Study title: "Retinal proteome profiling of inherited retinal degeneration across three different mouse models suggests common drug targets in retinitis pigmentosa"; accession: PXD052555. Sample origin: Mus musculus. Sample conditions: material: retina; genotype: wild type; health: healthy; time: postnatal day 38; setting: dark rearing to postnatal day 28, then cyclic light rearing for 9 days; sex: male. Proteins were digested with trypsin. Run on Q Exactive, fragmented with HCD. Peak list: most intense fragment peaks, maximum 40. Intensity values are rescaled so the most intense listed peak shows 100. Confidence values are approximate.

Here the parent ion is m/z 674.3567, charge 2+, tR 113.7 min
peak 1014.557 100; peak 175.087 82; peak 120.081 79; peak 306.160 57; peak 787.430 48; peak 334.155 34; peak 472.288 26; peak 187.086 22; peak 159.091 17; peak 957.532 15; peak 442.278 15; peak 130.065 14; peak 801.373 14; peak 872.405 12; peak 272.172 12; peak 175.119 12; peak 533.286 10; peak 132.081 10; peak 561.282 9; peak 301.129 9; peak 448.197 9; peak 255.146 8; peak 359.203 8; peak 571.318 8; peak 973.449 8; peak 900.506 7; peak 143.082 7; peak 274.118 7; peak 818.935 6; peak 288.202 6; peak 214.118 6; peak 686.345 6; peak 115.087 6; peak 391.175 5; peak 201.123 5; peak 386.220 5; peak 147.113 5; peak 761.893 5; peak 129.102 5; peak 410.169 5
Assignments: 120.081 [F immonium], 159.091 [W immonium], 175.119 [y1], 201.123 [int(LS)], 255.146 [y2-NH3], 272.172 [y2], 301.129 [int(WGG)], 306.160 [a2], 334.155 [b2], 359.203 [y3], 391.175 [b3], 448.197 [b4], 472.288 [y4], 533.286 [a5], 561.282 [b5], 787.430 [y7], 900.506 [y8], 957.532 [y9], 1014.557 [y10]
Match: FWGGILSDLSPR
ID confidence: 99%
PTMs: none
Monoisotopic mass: 1346.6983 Da
Backbone bonds with an ion: 8 of 11
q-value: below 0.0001
Source protein: Retinal-specific phospholipid-transporting ATPase ABCA4 (Abca4, O35600)
Organism: Mus musculus
Precursor neutral mass: 1346.699 Da
Residues whose order the peaks leave open: F1-W2, L6-D8